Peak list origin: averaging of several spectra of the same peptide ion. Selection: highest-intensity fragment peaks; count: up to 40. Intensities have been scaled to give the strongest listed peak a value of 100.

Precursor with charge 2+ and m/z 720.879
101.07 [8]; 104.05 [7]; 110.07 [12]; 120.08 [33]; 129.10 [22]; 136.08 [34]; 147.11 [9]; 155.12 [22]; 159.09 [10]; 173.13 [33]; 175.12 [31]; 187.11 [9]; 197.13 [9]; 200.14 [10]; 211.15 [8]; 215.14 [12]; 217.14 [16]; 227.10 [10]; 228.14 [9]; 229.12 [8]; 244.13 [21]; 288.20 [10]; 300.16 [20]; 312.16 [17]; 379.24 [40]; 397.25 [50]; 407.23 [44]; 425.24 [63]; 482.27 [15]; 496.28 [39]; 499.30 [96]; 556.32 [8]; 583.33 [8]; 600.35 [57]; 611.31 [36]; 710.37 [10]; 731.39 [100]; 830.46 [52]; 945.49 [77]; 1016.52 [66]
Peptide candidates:
* Q(pyro)LSIADVMTPGGIR: 99%
Elemental formula: C62H105N17O20S
Calculated monoisotopic mass: 1439.7442 Da
Share of listed intensity explained: 72%
Source protein: Arabinose 5-phosphate isomerase KdsD (kdsD, P45395)
Order taken from the database: Q1-S3, P10-G12
Assignments: {"104.05": "imm. M", "175.12": "y1", "197.13": "a2", "228.14": "GGI internal", "288.20": "y2", "300.16": "IAD internal", "312.16": "b3", "397.25": "a4", "407.23": "b4-H2O", "425.24": "b4", "482.27": "y5-NH3", "496.28": "b5", "499.30": "y5", "583.33": "y6-NH3", "600.35": "y6", "611.31": "b6", "710.37": "b7", "731.39": "y7", "830.46": "y8", "945.49": "y9", "1016.52": "y10"}

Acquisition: Material from Escherichia coli was analysed. Method used for fragmentation: HCD.